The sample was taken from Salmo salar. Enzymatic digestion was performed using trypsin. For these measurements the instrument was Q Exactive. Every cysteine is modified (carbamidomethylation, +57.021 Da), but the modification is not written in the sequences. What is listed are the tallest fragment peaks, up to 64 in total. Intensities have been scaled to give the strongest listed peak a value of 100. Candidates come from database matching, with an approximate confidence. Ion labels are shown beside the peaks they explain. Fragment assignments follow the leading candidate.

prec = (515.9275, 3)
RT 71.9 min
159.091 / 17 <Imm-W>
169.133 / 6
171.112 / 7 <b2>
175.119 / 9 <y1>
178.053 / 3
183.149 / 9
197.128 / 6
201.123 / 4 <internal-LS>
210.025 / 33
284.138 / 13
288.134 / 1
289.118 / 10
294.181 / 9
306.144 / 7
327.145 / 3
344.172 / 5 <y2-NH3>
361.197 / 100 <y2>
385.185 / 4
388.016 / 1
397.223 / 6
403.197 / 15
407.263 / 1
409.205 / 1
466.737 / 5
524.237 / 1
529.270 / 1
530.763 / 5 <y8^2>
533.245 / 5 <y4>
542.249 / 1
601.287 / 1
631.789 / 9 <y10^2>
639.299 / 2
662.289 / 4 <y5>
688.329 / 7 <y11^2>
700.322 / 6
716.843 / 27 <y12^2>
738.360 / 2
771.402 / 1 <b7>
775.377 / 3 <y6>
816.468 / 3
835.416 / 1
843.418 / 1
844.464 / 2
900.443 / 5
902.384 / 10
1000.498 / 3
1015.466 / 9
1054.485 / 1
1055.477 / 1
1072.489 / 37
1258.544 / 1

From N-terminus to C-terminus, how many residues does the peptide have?
Length: 13 residues.

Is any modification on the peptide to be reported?
Negative.

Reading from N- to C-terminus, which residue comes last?
That is arginine (R).

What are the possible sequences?
IGLSDRELEGDWR
Reliability: almost certain, 99%

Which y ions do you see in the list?
y1, y2, y4, y5, y6, y8, y10, y11 and y12.